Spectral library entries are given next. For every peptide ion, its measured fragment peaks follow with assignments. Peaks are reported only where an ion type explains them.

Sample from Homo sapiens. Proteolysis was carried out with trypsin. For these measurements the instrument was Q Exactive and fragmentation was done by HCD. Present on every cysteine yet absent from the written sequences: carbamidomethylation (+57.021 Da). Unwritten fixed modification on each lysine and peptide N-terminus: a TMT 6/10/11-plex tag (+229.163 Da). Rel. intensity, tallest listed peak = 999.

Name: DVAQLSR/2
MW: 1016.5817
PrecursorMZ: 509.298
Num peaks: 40
101.071 64 immonium Q
112.087 81 immonium R-NH3
157.109 20 y1-H2O+
158.093 214 y1-NH3+
175.119 625 y1+
200.103 62 int. AQ
201.124 22 int. LS
214.156 26 int. QL-CO
230.171 236 cleaved tag
242.150 33 int. QL
244.141 19 y2-H2O+
245.125 210 y2-NH3+
262.151 74 y2+
299.172 70 int. VAQ
313.187 16 int. AQL
345.198 414 b1+
358.209 99 y3-NH3+
375.236 65 y3+
416.272 120 a2+
444.267 319 b2+
485.287 42 y4-H2O+
486.269 20 y4-NH3+
487.309 60 a3+
500.294 246 p-H2O++
500.786 39 p-NH3++
503.295 52 y4+
515.304 612 b3+
557.306 18 y5-NH3+
574.332 186 y5+
615.368 184 a4+
643.363 999 b4+
655.390 37 y6-H2O+
656.372 26 y6-NH3+
673.400 673 y6+
728.453 71 a5+
739.420 39 b5-NH3+
756.447 243 b5+
815.485 24 a6+
825.469 35 b6-H2O+
843.480 77 b6+
Estimated confidence: 99%

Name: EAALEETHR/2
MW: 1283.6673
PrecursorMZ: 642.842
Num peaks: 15
110.071 768 immonium H
175.119 999 y1+
230.170 521 cleaved tag
295.151 210 y2-NH3+
359.213 418 b1+
413.226 282 y3+
501.288 247 b3+
542.268 198 y4+
614.371 267 b4+
634.330 257 p-NH3++
743.419 564 b5+
872.456 491 b6+
926.470 332 y8+
955.498 178 b7-H2O+
973.505 311 b7+
Estimated confidence: 99%

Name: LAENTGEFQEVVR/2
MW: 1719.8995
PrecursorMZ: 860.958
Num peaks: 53
101.071 36 immonium Q
120.081 185 immonium F
158.092 39 y1-NH3+
175.119 436 y1+
187.072 32 int. GE
201.087 24 int. AE
216.098 28 int. NT
230.171 999 cleaved tag
257.161 91 y2-NH3+
258.109 48 int. QE
274.188 80 y2+
276.135 124 int. FQ
288.119 36 int. TGE
315.131 24 int. AEN
315.260 259 a1+
343.255 401 b1+
357.177 26 int. QEV
373.256 179 y3+
386.297 92 a2+
402.162 30 int. ENTG
405.177 93 int. EFQ
414.292 226 b2+
416.178 23 int. AENT
502.299 41 y4+
515.340 61 a3+
543.335 246 b3+
629.383 32 a4+
630.359 40 y5+
657.379 127 b4+
730.433 42 a5+
758.427 97 b5+
777.427 196 y6+
815.447 119 b6+
851.954 38 p-H2O++
852.445 96 p-NH3++
916.494 95 a7+
927.466 23 b7-NH3+
944.491 437 b7+
963.491 143 y8+
1046.534 35 y9-H2O+
1063.567 33 a8+
1064.538 106 y9+
1074.532 24 b8-NH3+
1091.558 165 b8+
1161.555 50 y10-NH3+
1178.580 214 y10+
1191.626 22 a9+
1219.617 68 b9+
1289.610 27 y11-H2O+
1307.623 130 y11+
1348.662 130 b10+
1378.660 319 y12+
1447.733 32 b11+
Estimated confidence: 99%